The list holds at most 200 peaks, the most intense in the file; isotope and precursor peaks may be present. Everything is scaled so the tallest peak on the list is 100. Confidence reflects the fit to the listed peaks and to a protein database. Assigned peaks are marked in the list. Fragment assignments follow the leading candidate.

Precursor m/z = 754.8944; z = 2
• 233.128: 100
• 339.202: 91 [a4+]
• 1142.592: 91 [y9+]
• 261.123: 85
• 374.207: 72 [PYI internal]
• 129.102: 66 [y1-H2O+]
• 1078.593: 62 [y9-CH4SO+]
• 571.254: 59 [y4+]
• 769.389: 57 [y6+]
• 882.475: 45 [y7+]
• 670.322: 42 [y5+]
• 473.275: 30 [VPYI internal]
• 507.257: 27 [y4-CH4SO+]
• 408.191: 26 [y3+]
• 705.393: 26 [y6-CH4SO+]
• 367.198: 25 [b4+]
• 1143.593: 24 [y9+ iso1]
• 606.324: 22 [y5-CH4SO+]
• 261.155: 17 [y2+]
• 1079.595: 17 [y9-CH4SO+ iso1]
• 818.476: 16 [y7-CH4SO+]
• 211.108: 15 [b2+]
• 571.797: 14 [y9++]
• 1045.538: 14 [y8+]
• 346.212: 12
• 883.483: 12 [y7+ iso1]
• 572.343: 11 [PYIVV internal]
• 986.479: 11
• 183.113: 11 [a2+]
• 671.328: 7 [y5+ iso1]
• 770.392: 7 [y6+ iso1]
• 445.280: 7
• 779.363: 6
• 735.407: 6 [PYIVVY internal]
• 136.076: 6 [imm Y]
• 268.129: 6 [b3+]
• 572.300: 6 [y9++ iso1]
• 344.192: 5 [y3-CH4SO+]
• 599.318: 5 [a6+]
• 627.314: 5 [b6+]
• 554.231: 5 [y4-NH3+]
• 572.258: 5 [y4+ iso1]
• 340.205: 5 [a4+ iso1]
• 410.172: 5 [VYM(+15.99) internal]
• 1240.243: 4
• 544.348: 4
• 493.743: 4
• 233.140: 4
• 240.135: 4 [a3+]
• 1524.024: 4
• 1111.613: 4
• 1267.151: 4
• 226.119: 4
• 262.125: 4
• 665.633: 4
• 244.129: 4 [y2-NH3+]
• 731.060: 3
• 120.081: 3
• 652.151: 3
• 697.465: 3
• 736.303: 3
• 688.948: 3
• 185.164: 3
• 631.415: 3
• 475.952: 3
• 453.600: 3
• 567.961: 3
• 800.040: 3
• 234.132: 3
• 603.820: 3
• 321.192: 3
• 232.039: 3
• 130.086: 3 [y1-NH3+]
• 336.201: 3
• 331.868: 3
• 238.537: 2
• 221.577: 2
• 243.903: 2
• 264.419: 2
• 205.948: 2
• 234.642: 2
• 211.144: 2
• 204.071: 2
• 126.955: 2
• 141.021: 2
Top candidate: (-17.03)-QVGVPYIVVYM(+15.99)NK - very strong, 99%
PTMs: cyclisation to pyroglutamate on the N-terminus and oxidation on M11
Chemical formula: C71H109N15O19S
Monoisotopic mass: 1507.7745 Da
Cleavages seen: 10 of 12
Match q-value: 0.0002
Neutral mass: 1507.774 Da
Residues whose order the peaks leave open: Q1-V2, N12-K13

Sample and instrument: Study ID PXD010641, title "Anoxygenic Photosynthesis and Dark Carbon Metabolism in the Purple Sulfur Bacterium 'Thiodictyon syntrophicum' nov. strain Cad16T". The sample under study is from Candidatus Thiodictyon syntrophicum str. Cad16. Purple sulfur bacterium str. Cad16T cultures were incubated in dialysis bags in the Lake Cadagno chemocline for three months. Samples were taken during day (light) and night (dark) to compare the proteome by label-free quantitative proteomics. Proteolysis was carried out with trypsin. Measured on Q Exactive (HCD).